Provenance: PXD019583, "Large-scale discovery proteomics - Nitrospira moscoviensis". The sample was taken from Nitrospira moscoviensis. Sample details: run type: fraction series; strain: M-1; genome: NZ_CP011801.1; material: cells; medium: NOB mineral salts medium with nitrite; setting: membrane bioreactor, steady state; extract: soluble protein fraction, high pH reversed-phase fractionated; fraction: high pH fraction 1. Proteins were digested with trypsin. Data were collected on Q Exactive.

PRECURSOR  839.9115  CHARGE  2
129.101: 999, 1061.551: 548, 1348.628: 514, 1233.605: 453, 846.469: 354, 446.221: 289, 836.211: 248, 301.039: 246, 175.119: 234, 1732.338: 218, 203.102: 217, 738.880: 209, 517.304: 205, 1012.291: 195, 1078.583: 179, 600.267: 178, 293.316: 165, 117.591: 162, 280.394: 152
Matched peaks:
1061.551	y9
1348.628	y12
1233.605	y11
846.469	y7
446.221	b4
175.119	y1
203.102	b2
517.304	y4
600.267	b6-18
Shortlist:
- TTKDGDSQTVETLQR | high, 99%
Mods: none | Formula: C67H115N21O29 | Share of listed intensity explained: 52% | Cleavages seen: 7 of 14 | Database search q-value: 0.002 | Protein: Outer membrane lipoprotein BamD-like domain-containing protein (NITMOv2_2231, A0A0K2GDF4) | Residues: 159-173 | Organism: Nitrospira moscoviensis | Neutral mass: 1677.808 Da | Order not shown by the fragments: G5-D6, S7-Q8, T9-E11, T12-Q14